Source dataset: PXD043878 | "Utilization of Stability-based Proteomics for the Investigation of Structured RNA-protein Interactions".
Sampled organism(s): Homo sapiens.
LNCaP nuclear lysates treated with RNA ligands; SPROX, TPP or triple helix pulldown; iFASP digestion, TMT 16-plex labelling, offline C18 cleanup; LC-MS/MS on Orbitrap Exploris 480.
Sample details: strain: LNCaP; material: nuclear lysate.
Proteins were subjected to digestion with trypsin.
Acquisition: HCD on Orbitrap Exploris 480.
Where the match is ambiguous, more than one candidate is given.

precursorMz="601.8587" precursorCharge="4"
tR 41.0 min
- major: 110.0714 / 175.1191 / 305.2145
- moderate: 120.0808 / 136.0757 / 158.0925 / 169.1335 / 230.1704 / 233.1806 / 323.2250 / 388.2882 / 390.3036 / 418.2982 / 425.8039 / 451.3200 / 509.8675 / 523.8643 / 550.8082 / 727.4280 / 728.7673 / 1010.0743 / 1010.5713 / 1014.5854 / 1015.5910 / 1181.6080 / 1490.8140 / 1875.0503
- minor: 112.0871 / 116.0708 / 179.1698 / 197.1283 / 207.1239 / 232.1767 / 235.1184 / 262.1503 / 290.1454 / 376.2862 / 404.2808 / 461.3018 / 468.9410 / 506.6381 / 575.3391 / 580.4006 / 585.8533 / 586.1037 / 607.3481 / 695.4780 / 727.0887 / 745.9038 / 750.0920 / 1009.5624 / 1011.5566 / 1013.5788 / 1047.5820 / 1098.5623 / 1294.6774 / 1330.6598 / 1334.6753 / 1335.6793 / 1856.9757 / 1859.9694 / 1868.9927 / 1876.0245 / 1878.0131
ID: (+304.21)-IK(+304.21)PVLM(+15.99)MNK(+304.21)MDR
Est. probability: 80%
Alternatives: (+304.21)-IK(+304.21)PVLMM(+15.99)NK(+304.21)MDR, probability 15%; (+304.21)-IK(+304.21)PVLMMNK(+304.21)M(+15.99)DR, probability 5%
Source protein: Elongation factor 2 (EEF2, P13639)
Protein's organism: Homo sapiens
Assigned peaks (first sequence): immonium R-NH3 = 112.09, y1-NH3 = 158.09, y1 = 175.12, y2 = 290.15, whole tag = 305.21, a1 = 390.30, b1 = 418.30, b2++ = 425.80, b4++ = 523.86, b5++ = 580.40, precursor-CH4SO++++ = 585.85, precursor-CH4SO++++ 13C = 586.10, y6 = 1098.56, y7-CH4SO = 1181.61, y10-CH4SO = 1490.81